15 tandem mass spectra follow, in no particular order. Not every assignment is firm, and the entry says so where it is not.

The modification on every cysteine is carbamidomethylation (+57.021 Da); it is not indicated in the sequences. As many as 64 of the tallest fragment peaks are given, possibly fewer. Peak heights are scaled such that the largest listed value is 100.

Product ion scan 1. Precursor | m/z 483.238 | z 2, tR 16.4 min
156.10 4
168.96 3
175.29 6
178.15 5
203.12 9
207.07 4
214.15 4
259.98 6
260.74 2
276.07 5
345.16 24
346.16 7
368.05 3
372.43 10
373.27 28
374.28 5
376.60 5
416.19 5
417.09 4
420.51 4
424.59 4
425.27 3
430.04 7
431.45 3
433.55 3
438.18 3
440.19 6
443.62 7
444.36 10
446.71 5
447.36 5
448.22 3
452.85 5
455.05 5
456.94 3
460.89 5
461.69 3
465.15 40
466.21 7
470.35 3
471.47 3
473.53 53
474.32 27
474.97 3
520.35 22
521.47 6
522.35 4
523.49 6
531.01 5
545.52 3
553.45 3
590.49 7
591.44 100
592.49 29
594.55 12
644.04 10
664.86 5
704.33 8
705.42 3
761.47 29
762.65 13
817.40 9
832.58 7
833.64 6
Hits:
1. AAASAAFN(deam)GGK: 0.45
2. none of these: 0.55
Annotated peaks: 372.43: b_5; 523.49: y_5; 590.49: b_7; 594.55: y_6

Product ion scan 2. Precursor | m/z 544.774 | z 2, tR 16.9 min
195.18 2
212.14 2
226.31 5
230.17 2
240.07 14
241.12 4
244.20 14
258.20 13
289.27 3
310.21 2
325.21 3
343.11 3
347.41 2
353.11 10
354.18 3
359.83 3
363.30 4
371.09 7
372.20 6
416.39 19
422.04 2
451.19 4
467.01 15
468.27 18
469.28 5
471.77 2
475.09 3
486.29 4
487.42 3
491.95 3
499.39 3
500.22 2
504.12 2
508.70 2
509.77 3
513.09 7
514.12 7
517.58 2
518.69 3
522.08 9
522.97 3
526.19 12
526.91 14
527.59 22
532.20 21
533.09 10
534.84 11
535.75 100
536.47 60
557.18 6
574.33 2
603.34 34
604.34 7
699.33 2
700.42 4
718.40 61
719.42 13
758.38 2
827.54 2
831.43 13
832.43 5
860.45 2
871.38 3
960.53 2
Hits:
1. (fo)-QTLDACKPK: 0.90
Annotated peaks: 230.17: a_2; 240.07: b_2-H2O; 244.20: y_2; 258.20: b_2; 343.11: a_3; 353.11: b_3-H2O; 371.09: b_3; 416.39: y_7 2+; 467.01: y_8 2+; 468.27: b_4-H2O; 486.29: b_4; 532.20: y_4; 535.75: precursor-H2O 2+; 557.18: b_5; 603.34: y_5; 604.34: y_5 M+1; 699.33: b_6-H2O; 718.40: y_6; 719.42: y_6 M+1; 831.43: y_7; 832.43: y_7 M+1

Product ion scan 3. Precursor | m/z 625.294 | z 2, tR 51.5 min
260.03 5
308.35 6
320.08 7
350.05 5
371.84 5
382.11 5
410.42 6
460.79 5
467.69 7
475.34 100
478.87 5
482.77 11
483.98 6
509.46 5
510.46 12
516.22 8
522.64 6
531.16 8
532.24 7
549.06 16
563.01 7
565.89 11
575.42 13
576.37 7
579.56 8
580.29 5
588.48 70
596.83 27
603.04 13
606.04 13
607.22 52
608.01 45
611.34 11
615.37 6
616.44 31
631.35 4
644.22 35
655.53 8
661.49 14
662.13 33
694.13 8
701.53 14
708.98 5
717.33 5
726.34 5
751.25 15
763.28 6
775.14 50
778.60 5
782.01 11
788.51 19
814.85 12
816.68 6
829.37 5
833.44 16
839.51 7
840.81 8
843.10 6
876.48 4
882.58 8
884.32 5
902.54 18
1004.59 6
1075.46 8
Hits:
1. (fo)-GDFNSLLDNAR: 0.80
2. none of these: 0.20
Annotated peaks: 320.08: a_3; 475.34: y_4; 531.16: b_5-H2O; 549.06: b_5; 588.48: y_5; 616.44: precursor-H2O 2+; 644.22: b_6-H2O; 662.13: b_6; 701.53: y_6; 775.14: b_7; 788.51: y_7; 902.54: y_8; 1004.59: b_9; 1075.46: b_10

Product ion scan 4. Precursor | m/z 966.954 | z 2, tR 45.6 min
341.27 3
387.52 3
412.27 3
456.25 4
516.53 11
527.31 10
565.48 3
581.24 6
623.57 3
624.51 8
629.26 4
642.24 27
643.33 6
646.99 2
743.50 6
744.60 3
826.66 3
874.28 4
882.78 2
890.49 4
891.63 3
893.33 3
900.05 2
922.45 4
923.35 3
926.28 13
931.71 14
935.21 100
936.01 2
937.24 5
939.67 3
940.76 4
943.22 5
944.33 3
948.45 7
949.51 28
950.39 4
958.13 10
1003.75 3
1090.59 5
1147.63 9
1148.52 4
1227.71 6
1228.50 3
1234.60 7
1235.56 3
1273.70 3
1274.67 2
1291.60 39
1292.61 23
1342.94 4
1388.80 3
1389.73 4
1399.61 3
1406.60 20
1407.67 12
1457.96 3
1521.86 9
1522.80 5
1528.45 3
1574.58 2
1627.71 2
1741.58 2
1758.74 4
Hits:
1. APGADDN(deam)GSGSLM(ox)NLEVLR: 0.98
Annotated peaks: 412.27: b_5; 516.53: y_4; 527.31: b_6; 629.26: y_5; 642.24: b_7; 643.33: b_7 M+1; 743.50: y_6; 744.60: y_6 M+1; 890.49: y_7; 931.71: y_18 2+; 958.13: precursor-H2O 2+; 1003.75: y_8; 1090.59: y_9; 1147.63: y_10; 1148.52: y_10 M+1; 1234.60: y_11; 1235.56: y_11 M+1; 1273.70: y_12-H2O; 1291.60: y_12; 1292.61: y_12 M+1; 1388.80: y_13-H2O; 1399.61: b_15-H2O; 1406.60: y_13; 1407.67: y_13 M+1; 1521.86: y_14; 1522.80: y_14 M+1; 1627.71: b_17-H2O; 1758.74: b_18

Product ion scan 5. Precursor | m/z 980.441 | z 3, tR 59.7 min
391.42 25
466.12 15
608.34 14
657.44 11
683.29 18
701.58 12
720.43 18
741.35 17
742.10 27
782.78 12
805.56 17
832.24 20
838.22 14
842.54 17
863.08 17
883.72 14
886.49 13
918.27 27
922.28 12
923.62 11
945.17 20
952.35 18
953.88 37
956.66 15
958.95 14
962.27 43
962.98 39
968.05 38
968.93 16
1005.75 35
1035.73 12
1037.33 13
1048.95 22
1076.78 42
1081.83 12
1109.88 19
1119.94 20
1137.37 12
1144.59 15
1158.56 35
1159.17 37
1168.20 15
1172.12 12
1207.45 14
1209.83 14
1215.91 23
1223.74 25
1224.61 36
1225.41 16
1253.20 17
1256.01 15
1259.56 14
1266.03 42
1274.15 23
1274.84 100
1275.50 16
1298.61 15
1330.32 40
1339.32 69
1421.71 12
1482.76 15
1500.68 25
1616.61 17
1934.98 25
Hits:
1. SACFGDGEQTCSTVYN(deam)GVAETVLTFPK: 0.55
2. none of these: 0.45
Annotated peaks: 391.42: y_3; 701.58: b_13 2+; 720.43: y_13 2+; 742.10: b_14-H2O 2+; 805.56: y_7; 952.35: b_9; 958.95: b_18-H2O 2+; 968.05: b_18 2+; 1005.75: y_9; 1109.88: b_21-H2O 2+; 1159.17: b_22-H2O 2+; 1168.20: b_22 2+; 1215.91: b_23-H2O 2+; 1224.61: b_23 2+; 1266.03: b_24-H2O 2+; 1275.50: b_24 2+; 1482.76: b_14-H2O; 1500.68: b_14; 1934.98: b_18

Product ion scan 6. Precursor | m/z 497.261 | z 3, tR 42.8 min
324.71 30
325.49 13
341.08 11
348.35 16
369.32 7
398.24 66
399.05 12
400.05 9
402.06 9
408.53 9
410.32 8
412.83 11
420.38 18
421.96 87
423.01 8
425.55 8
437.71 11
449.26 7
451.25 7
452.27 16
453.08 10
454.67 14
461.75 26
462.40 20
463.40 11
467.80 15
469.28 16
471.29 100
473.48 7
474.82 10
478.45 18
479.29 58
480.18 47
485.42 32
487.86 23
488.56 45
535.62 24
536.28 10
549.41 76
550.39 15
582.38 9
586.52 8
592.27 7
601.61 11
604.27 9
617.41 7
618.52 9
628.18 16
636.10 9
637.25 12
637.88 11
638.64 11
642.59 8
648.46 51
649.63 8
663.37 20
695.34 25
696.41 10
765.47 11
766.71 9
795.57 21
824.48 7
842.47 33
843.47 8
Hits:
1. Q(deam)HFPALFVETTAK: 0.95
Annotated peaks: 324.71: y_6 2+; 348.35: b_6 2+; 398.24: y_7 2+; 420.38: y_4; 421.96: b_7 2+; 471.29: b_8 2+; 549.41: y_5; 550.39: y_5 M+1; 582.38: b_5; 586.52: b_10 2+; 648.46: y_6; 649.63: y_6 M+1; 795.57: y_7; 824.48: b_7-H2O; 842.47: b_7; 843.47: b_7 M+1

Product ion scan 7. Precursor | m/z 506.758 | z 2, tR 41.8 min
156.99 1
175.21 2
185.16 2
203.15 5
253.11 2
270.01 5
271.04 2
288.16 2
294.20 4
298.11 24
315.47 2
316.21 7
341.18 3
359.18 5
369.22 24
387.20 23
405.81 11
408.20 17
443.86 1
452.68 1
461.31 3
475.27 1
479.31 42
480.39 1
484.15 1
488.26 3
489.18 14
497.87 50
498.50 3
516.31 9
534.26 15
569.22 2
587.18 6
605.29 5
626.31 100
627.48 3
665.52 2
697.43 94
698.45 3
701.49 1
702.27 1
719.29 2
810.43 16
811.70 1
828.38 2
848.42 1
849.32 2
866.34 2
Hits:
1. N(deam)SIAFANFK: 0.99
Annotated peaks: 175.21: a_2; 203.15: b_2; 288.16: a_3; 294.20: y_2; 298.11: b_3-H2O; 316.21: b_3; 359.18: a_4; 369.22: b_4-H2O; 387.20: b_4; 405.81: y_7 2+; 408.20: y_3; 461.31: y_4-H2O; 479.31: y_4; 480.39: y_4 M+1; 497.87: precursor-H2O 2+; 516.31: b_5-H2O; 534.26: b_5; 605.29: b_6; 626.31: y_5; 627.48: y_5 M+1; 697.43: y_6; 698.45: y_6 M+1; 719.29: b_7; 810.43: y_7; 848.42: b_8-H2O; 849.32: b_8-NH3; 866.34: b_8

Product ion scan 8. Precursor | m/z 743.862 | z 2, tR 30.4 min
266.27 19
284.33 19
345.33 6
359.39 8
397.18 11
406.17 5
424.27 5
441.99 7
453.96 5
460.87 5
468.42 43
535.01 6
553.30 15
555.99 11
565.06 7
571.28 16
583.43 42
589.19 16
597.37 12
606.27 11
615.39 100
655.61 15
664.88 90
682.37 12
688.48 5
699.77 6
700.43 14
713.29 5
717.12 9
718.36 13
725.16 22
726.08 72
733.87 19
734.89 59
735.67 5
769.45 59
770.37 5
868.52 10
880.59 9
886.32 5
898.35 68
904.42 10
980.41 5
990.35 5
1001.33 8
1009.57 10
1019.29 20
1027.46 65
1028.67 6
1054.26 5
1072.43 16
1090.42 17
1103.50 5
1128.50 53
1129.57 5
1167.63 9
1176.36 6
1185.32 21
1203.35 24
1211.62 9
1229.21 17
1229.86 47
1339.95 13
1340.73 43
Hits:
1. SAVTTEQ(deam)WDAIHK: 0.99
Annotated peaks: 266.27: y_2-H2O; 284.33: y_2; 359.39: b_4; 397.18: y_3; 468.42: y_4; 555.99: y_9-H2O 2+; 571.28: b_6-H2O; 583.43: y_5; 589.19: b_6; 606.27: y_10-H2O 2+; 615.39: y_10 2+; 664.88: y_11 2+; 700.43: y_12 2+ or b_7-H2O; 718.36: b_7; 734.89: precursor-H2O 2+; 769.45: y_6; 770.37: y_6 M+1; 886.32: b_8-H2O; 898.35: y_7; 904.42: b_8; 1001.33: b_9-H2O; 1019.29: b_9; 1027.46: y_8; 1072.43: b_10-H2O; 1090.42: b_10; 1128.50: y_9; 1129.57: y_9 M+1; 1203.35: b_11; 1211.62: y_10-H2O; 1229.86: y_10; 1340.73: b_12

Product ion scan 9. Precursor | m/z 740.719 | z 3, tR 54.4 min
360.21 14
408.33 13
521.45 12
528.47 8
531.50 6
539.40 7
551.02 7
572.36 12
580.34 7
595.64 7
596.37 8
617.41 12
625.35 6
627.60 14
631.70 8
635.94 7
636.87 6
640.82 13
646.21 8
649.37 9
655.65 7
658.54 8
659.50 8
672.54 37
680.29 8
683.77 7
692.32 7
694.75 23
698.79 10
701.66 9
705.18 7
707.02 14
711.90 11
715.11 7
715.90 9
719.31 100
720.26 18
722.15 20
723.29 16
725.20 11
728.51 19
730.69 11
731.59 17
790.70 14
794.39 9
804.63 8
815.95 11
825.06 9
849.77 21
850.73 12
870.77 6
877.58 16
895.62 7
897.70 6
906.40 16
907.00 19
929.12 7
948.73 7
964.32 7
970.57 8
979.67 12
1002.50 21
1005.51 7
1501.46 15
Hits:
1. SVNN(deam)GVVINFNLASAPGAATFR: 0.70
2. SVN(deam)NGVVINFNLASAPGAATFR: 0.15
3. none of these: 0.15
Positional isomers that this scan does not fully resolve.
Annotated peaks (top candidate): 360.21: y_7 2+; 531.50: y_11 2+; 572.36: b_6; 580.34: b_11 2+; 672.54: b_13 2+; 707.02: b_14-H2O 2+; 715.90: b_14 2+; 719.31: y_7 or y_14 2+; 790.70: y_8; 825.06: y_16 2+; 877.58: y_9; 948.73: y_10

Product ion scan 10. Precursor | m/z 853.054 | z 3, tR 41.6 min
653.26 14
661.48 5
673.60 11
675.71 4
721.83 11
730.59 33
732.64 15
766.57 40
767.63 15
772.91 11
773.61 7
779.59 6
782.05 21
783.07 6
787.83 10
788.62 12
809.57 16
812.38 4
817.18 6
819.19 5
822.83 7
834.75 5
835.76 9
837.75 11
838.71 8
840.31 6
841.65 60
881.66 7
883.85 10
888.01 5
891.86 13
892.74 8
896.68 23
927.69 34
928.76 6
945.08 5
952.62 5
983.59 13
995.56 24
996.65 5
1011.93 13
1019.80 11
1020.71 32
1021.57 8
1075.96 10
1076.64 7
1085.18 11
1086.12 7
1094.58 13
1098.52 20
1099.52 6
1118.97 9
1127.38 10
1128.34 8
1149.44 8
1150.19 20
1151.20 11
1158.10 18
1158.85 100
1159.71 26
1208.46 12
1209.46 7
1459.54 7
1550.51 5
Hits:
1. IQFEWAAHN(deam)NHNVNDIGYEER: 0.80
2. IQFEWAAHNN(deam)HNVNDIGYEER: 0.10
3. IQFEWAAHNNHN(deam)VNDIGYEER: 0.10
Positional isomers that this scan does not fully resolve.
Annotated peaks (top candidate): 653.26: y_5; 673.60: y_11 2+; 730.59: y_12 2+; 732.64: b_12 2+; 766.57: y_6; 767.63: y_6 M+1; 772.91: y_19 3+ or b_13-H2O 2+; 782.05: b_13 2+; 787.83: y_13 2+; 891.86: y_15 2+; 896.68: b_15 2+; 927.69: y_16 2+; 983.59: b_8; 995.56: y_8; 996.65: y_8 M+1; 1020.71: y_17 2+; 1085.18: y_18 2+; 1094.58: y_9; 1098.52: b_9; 1099.52: b_9 M+1; 1127.38: b_19 2+; 1158.85: y_19 2+; 1208.46: y_10; 1209.46: y_10 M+1; 1459.54: y_12

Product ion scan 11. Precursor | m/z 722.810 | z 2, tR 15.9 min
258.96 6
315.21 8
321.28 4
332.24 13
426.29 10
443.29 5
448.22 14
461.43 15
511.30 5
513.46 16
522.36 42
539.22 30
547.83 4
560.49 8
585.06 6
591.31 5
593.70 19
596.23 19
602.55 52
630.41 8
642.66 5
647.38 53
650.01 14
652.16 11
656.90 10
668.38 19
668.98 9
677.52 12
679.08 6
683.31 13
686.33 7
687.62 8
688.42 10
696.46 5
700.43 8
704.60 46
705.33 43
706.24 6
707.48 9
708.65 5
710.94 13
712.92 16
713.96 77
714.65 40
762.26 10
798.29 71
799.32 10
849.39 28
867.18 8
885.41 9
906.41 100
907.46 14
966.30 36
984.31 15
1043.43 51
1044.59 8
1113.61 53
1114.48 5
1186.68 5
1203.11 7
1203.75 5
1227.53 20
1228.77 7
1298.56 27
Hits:
1. (fo)-NVCHGSDSVENAK: 0.85
2. none of these: 0.15
Annotated peaks: 332.24: y_3; 461.43: y_4; 511.30: a_4; 513.46: y_10-H2O 2+; 522.36: y_10 2+; 539.22: b_4; 560.49: y_5; 596.23: b_5; 602.55: y_11 2+; 630.41: y_6-NH3; 647.38: y_6; 650.01: b_12 2+; 683.31: b_6; 713.96: precursor-H2O 2+; 714.65: precursor-NH3 2+; 762.26: y_7; 798.29: b_7; 799.32: b_7 M+1; 849.39: y_8; 885.41: b_8; 906.41: y_9; 907.46: y_9 M+1; 966.30: b_9-H2O; 984.31: b_9; 1043.43: y_10; 1044.59: y_10 M+1; 1113.61: b_10; 1114.48: b_10 M+1; 1227.53: b_11; 1298.56: b_12

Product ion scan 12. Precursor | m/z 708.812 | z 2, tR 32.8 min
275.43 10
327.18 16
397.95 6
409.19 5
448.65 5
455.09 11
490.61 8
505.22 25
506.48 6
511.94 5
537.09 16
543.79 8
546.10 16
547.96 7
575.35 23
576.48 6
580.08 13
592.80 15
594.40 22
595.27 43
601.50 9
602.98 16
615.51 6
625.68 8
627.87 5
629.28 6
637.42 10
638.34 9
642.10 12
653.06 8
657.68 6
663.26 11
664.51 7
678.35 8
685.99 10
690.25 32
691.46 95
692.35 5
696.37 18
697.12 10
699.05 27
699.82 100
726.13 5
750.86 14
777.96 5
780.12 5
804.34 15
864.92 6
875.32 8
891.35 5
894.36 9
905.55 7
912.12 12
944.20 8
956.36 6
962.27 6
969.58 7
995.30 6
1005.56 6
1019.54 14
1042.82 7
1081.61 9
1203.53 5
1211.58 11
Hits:
1. DN(-nh3)GGAGGTIDAGCLR: 0.70
2. none of these: 0.30
Annotated peaks: 327.18: b_4; 397.95: b_5; 455.09: b_6; 505.22: y_4; 595.27: b_8-H2O; 602.98: y_13 2+; 691.46: y_6; 692.35: y_6 M+1; 699.82: precursor-H2O 2+; 726.13: b_9; 804.34: y_7; 894.36: b_11-H2O; 905.55: y_8; 912.12: b_11; 1019.54: y_10

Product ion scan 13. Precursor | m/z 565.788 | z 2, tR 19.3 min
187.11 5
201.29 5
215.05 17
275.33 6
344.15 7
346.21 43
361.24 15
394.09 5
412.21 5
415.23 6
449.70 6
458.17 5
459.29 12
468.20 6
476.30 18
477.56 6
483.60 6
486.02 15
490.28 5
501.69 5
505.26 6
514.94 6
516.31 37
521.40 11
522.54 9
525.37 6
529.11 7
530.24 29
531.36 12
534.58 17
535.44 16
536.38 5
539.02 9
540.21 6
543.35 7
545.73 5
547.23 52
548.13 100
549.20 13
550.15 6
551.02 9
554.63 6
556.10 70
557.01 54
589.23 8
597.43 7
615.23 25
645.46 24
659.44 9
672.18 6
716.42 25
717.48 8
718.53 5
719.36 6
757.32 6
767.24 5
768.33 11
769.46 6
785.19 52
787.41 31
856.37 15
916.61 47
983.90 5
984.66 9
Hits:
1. AE(me)EAAEGIAQK: 0.90
Annotated peaks: 187.11: a_2; 215.05: b_2; 344.15: b_3; 346.21: y_3; 415.23: b_4; 458.17: a_5; 459.29: y_4; 468.20: b_5-H2O; 516.31: y_5; 521.40: y_10-H2O 2+; 530.24: y_10 2+; 615.23: b_6; 645.46: y_6; 672.18: b_7; 716.42: y_7; 717.48: y_7 M+1; 757.32: a_8; 787.41: y_8; 856.37: b_9; 916.61: y_9

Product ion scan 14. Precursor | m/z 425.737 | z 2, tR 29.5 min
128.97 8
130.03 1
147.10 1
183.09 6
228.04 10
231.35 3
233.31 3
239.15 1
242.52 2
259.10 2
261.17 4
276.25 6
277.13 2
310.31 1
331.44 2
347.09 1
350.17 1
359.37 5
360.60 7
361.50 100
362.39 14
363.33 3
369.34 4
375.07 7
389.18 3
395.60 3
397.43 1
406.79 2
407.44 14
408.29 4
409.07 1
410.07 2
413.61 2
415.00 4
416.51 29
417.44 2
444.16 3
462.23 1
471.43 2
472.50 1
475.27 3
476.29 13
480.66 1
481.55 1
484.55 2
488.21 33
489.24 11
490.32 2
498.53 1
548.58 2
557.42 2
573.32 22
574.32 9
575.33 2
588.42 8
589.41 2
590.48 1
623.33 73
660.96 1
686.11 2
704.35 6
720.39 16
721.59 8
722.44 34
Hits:
1. GAVFSIQ(deam)K: 0.99
Annotated peaks: 128.97: b_2; 228.04: b_3; 276.25: y_2; 361.50: y_6 2+; 375.07: b_4; 389.18: y_3; 416.51: precursor-H2O 2+; 444.16: b_5-H2O; 476.29: y_4; 557.42: b_6-H2O; 623.33: y_5; 722.44: y_6

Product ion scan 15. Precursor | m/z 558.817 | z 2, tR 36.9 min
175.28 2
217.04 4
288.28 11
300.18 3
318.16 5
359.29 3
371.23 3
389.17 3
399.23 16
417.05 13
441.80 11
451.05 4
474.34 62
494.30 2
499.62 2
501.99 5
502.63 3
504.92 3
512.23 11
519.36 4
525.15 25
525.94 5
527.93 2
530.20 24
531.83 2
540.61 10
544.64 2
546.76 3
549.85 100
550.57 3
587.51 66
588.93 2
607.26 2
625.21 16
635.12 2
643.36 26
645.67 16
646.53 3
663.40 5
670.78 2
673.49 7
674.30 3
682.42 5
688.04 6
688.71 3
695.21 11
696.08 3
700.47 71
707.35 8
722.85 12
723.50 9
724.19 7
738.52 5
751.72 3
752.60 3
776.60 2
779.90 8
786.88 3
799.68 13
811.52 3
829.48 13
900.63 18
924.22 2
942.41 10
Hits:
1. TDTVILN(deam)AIR: 0.98
Annotated peaks: 175.28: y_1; 217.04: b_2; 288.28: y_2; 300.18: b_3-H2O; 318.16: b_3; 359.29: y_3; 389.17: a_4; 399.23: b_4-H2O; 417.05: b_4; 441.80: y_8-H2O 2+; 474.34: y_4; 512.23: b_5-H2O; 530.20: b_5; 549.85: precursor-H2O 2+; 587.51: y_5; 643.36: b_6; 700.47: y_6; 799.68: y_7; 811.52: b_8-H2O; 829.48: b_8; 900.63: y_8; 942.41: b_9

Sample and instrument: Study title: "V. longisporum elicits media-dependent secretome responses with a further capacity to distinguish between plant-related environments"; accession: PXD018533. Sample from Verticillium longisporum. Sample conditions: strain: Vl43; material: culture supernatant (exoproteome); medium: simulated xylem medium; time: 4 days in test medium after 4 days pre-culture. The proteins were cleaved with trypsin. Acquisition: CID on LTQ Orbitrap Velos. Fragments were measured at unit resolution, so match them within 0.5 m/z.